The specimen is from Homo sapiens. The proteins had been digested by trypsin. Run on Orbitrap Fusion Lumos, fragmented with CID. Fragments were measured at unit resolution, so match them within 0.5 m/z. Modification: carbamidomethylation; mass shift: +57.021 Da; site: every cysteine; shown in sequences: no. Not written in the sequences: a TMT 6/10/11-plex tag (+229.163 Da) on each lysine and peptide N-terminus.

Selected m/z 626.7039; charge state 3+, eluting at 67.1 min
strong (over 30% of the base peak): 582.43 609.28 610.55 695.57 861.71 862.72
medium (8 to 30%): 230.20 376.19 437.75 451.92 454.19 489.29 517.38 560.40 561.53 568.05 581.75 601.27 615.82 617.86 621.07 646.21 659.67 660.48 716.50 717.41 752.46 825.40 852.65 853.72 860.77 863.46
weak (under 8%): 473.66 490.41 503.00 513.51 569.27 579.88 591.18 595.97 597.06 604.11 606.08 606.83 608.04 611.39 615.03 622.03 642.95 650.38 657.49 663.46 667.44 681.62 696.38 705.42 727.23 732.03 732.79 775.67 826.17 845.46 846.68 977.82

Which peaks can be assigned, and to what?
y1 (376.19) | y2 (489.29) | y3 (560.40) | y5 (716.50) | y6 (845.46) | y9^2 (732.03) | b4^2 (451.92) | b5^2 (517.38) | b6^2 (581.75) | b7^2 (610.55) | b9^2 (695.57) | b7-H2O^2 (601.27) | y4 or b8^2 (659.67) | precursor-H2O^3 (621.07) | y2 M+1 (490.41)

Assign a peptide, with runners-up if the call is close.
GEKEMEGVALK (99%)

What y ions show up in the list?
y1, y2, y3, y5, y6 and y9.

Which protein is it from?
Capping protein-inhibiting regulator of actin dynamics (CRACD, Q6ZU35), residues 891 to 901.

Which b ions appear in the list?
b4, b5, b6, b7 and b9.